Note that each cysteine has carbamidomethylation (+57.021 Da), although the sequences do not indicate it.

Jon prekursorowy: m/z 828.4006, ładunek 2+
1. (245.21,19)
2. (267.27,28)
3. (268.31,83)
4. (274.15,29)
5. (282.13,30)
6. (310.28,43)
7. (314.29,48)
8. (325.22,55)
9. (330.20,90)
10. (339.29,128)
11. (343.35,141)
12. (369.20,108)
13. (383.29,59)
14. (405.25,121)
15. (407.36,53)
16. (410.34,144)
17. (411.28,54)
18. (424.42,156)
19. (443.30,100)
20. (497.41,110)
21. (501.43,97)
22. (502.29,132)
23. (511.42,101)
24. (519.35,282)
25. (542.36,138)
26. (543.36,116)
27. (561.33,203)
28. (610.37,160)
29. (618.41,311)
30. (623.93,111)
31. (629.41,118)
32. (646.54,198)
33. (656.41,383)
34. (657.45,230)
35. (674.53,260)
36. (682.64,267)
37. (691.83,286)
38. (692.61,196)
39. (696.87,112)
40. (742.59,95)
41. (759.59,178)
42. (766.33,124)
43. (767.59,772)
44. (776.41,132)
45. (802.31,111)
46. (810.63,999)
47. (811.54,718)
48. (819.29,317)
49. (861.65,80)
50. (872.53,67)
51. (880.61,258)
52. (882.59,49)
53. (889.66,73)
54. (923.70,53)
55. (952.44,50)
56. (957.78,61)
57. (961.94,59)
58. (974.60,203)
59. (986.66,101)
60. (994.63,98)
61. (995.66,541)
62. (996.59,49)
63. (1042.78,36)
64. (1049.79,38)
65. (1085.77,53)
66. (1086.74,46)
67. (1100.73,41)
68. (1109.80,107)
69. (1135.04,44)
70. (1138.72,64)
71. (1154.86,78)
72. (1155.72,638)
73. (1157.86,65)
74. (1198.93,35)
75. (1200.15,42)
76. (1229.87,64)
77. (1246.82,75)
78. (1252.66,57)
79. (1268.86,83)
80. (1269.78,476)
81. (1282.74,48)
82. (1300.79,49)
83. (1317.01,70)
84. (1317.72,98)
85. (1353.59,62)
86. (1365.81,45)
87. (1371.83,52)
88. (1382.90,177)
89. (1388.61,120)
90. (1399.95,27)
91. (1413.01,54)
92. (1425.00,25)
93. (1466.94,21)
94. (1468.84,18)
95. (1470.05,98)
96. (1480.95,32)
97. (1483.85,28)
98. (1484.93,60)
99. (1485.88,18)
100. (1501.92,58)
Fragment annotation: 268.31 -> y2 | 274.15 -> b2 | 339.29 -> y3 | 410.34 -> y4 | 411.28 -> y4 iso1 | 501.43 -> b4 | 767.59 -> y7 | 776.41 -> b6 | 819.29 -> precursor-H2O(2+) | 872.53 -> b7-NH3 | 880.61 -> y8 | 889.66 -> b7 | 995.66 -> y9 | 996.59 -> y9 iso1 | 1100.73 -> b9-NH3 | 1138.72 -> y10-NH3 | 1155.72 -> y10 | 1252.66 -> y11-NH3 | 1269.78 -> y11 | 1300.79 -> b11-NH3 | 1317.72 -> b11 | 1365.81 -> y12-NH3 | 1371.83 -> b12-NH3 | 1382.90 -> y12 | 1388.61 -> b12 | 1483.85 -> b13-H2O | 1484.93 -> b13-NH3 | 1485.88 -> b13-NH3 iso1 | 1501.92 -> b13
Candidate: WSLNCDINNEAALK[Label:13C(6)15N(2)], 99%
Elemental formula: C64[13C]6H110N18[15N]2O24S
Theoretical neutral mass: 1654.7865 Da
Bonds covered: 10 of 13
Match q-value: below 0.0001
Protein match: Uncharacterized protein (NWMN_0910, A0A0H3KC04)
Location: 144-157
Observed mass: 1654.787 Da
Residues the ladder does not order: W1-S2, N8-E10

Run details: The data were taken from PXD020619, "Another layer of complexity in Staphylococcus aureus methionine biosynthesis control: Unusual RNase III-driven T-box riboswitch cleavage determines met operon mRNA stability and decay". The sample derives from Staphylococcus aureus subsp. aureus str. Newman. The sample: strain: Newman; material: cells; medium: chemically defined medium without methionine; treatment: methionine addition after methionine deprivation; dose: 10 mM methionine. Cleaved with trypsin. Fragment masses are of low resolution, good to about 0.5 m/z.